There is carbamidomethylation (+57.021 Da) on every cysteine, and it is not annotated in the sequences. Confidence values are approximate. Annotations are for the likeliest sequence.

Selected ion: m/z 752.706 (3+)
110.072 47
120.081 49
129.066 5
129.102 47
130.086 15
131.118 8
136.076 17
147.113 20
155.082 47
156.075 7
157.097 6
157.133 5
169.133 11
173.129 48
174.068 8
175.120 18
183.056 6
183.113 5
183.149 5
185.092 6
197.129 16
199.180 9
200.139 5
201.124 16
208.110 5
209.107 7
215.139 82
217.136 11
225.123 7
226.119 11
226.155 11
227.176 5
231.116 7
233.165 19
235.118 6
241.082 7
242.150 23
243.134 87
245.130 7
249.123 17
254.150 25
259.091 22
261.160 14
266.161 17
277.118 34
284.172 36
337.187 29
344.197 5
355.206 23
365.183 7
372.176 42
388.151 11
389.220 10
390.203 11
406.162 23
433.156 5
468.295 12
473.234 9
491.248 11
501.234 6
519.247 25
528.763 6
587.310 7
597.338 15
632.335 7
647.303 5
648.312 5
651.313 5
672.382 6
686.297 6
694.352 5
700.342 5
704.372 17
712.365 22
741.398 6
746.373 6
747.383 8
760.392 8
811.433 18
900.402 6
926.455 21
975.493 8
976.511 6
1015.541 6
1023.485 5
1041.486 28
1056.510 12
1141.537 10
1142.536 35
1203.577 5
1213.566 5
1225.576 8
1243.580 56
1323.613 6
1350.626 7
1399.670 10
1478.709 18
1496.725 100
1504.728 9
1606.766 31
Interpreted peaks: 147.113 y1; 284.172 y2; 355.206 y3; 468.295 y4; 597.338 y5; 712.365 y6; 811.433 y7; 926.455 y8; 1041.486 y9; 1142.536 y10; 1243.580 y11; 1399.670 y13; 700.342 y13(2+); 1496.725 y14; 243.134 b2; 372.176 b3; 519.247 b4; 632.335 b5; 760.392 b6; 129.102 y1-18; 130.086 y1-17; 266.161 y2-18; 694.352 y6-18; 1023.485 y9-18; 1225.576 y11-18; 1478.709 y14-18; 1606.766 y15-18; 225.123 b2-18; 501.234 b4-18; 215.139 a2; 491.248 a4; 155.082 internal PG; 157.097 internal GV; 173.129 internal VT-28; 183.113 internal VT-18; 201.124 internal VT; 226.119 internal QP; 233.165 internal FI-28; 241.082 internal EE-18; 242.150 internal IQ; 249.123 internal EF-28; 254.150 internal PGV; 259.091 internal EE; 261.160 internal FI; 277.118 internal EF; 388.151 internal EEF-18; 389.220 internal FIQ; 390.203 internal EFI; 406.162 internal EEF; 433.156 internal TTDD; 110.072 imm. H; 120.081 imm. F
Best match: IEEFIQPGVTTDDVDELAHK
Estimated probability: 0.99
Also possible: -
Mods: none; Chemical formula: C99H154N24O36; Share of listed intensity explained: 76%; Order not fixed by the main ion series: I1-E2, G8-V9

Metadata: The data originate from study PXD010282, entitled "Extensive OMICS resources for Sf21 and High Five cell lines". The study's record names Spodoptera frugiperda and Trichoplusia ni. Digestion: trypsin. The software merged each recognised isotope cluster into one peak at charge 1.